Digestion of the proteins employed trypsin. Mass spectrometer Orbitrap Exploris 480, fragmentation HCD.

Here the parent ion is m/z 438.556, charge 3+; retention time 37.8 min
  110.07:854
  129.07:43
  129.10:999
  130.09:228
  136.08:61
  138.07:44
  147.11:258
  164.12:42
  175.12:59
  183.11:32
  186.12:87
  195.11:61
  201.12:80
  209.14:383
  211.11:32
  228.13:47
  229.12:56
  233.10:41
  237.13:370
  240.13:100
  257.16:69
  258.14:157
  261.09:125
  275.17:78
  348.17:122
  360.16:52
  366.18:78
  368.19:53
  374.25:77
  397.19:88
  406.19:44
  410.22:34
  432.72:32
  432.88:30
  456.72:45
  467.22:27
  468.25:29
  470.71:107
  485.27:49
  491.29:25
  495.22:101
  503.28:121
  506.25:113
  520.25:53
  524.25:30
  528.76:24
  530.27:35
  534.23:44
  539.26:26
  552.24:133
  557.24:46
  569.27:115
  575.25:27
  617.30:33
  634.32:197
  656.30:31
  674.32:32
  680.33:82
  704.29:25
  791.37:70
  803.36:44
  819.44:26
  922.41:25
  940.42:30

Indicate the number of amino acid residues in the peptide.
Residues: 11.

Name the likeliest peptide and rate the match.
1. HVEEGKMEVQK [firm]

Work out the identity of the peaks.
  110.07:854 H immonium
  129.07:43 ?
  129.10:999 y1-H2O
  130.09:228 y1-NH3
  136.08:61 ?
  138.07:44 ?
  147.11:258 y1
  164.12:42 ?
  175.12:59 ?
  183.11:32 ?
  186.12:87 internal GK
  195.11:61 ?
  201.12:80 internal VE-CO
  209.14:383 a2
  211.11:32 internal VE-H2O
  228.13:47 internal VQ
  229.12:56 internal VE
  233.10:41 internal ME-CO
  237.13:370 b2
  240.13:100 ?
  257.16:69 y2-H2O
  258.14:157 y2-NH3
  261.09:125 internal ME
  275.17:78 y2
  348.17:122 b3-H2O
  360.16:52 internal MEV
  366.18:78 b3
  368.19:53 ?
  374.25:77 ?
  397.19:88 b7-H2O++
  406.19:44 b7++
  410.22:34 y7++
  432.72:32 ?
  432.88:30 prec-NH3+++
  456.72:45 ?
  467.22:27 a4
  468.25:29 ?
  470.71:107 b8++
  485.27:49 y4-H2O
  491.29:25 ?
  495.22:101 b4
  503.28:121 y4
  506.25:113 ?
  520.25:53 b9++
  524.25:30 a5
  528.76:24 ?
  530.27:35 y9-H2O++
  534.23:44 b5-H2O
  539.26:26 y9++
  552.24:133 b5
  557.24:46 ?
  569.27:115 ?
  575.25:27 ?
  617.30:33 y5-NH3
  634.32:197 y5
  656.30:31 ?
  674.32:32 ?
  680.33:82 b6
  704.29:25 ?
  791.37:70 ?
  803.36:44 ?
  819.44:26 y7
  922.41:25 b8-H2O
  940.42:30 b8

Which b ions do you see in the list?
b2, b3, b4, b5, b6, b7, b8 and b9.